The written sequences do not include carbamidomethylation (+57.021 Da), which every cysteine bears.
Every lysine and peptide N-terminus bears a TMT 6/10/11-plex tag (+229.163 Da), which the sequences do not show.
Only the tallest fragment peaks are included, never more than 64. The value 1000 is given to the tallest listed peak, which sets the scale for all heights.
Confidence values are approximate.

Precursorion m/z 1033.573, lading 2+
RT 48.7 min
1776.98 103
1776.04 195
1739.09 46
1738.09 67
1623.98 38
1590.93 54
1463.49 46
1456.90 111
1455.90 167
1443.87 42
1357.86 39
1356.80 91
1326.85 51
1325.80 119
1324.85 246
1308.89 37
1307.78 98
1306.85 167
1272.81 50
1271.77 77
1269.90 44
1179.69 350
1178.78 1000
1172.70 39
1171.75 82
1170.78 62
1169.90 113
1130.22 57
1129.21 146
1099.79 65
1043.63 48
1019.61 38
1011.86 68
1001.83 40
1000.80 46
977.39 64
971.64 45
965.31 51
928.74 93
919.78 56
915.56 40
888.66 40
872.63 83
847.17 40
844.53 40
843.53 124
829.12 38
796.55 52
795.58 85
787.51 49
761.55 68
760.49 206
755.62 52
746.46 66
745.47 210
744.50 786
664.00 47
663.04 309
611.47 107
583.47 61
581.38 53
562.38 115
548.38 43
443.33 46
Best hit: VGGPAPSPSVLN(+0.98)VTGVTQR (low, 60%)
Measured neutral mass: 2065.131 Da
Fragment matches:
b3: 443.33
a5: 583.47
b5: 611.47
y7: 760.49
y7 M+1: 761.55
b7: 795.58
b7 M+1: 796.55
y9-NH3: 971.64
y12: 1271.77
y12 M+1: 1272.81
b12: 1306.85
b12 M+1: 1307.78
y14: 1455.90
y14 M+1: 1456.90
y16: 1623.98
y18: 1738.09
y18 M+1: 1739.09

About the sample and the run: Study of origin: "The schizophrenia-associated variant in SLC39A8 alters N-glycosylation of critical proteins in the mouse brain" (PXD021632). The proteins had been digested by trypsin. Instrument = Orbitrap Fusion Lumos; fragmentation = CID. Fragment m/z values are accurate only to about 0.5.